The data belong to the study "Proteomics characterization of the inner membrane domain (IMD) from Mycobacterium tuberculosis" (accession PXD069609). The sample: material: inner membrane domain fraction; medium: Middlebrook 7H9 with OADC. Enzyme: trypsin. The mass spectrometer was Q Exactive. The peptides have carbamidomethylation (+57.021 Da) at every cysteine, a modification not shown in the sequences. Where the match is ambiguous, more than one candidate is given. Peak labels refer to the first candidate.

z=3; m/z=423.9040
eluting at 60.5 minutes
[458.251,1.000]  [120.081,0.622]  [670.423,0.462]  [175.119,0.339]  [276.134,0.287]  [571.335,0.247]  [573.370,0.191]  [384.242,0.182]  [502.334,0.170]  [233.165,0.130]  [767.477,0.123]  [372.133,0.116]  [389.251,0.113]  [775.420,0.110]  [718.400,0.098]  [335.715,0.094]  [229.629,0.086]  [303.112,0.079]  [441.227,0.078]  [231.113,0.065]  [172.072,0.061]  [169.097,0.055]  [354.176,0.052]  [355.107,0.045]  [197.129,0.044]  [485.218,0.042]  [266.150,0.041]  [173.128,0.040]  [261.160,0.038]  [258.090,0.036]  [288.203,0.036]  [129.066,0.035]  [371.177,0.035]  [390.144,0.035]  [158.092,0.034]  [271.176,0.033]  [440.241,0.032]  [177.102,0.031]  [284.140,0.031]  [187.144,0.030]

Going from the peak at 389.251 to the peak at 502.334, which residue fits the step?
The step is 113.083; leucine or isoleucine (L/I) has residue mass 113.084 and matches it.

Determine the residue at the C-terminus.
Arginine (R)

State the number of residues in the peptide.
It has 12 residues.

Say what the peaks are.
158.09: y1-NH3, 172.07: b2, 175.12: y1, 266.15: int PPA, 271.18: y2-NH3, 288.20: y2, 303.11: b3, 335.72: y6++, 372.13: b4-H2O, 384.24: y7++, 389.25: y3, 390.14: b4, 485.22: b5-H2O, 502.33: y4, 573.37: y5, 670.42: y6, 767.48: y7

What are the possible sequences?
NGMSIPPALTLR (secure)
Further peaks fit a co-eluting peptide: AGFLPWR (2+), giving 129.07: b2, 276.13: b3, 458.25: y3, 571.34: y4, 718.40: y5, 775.42: y6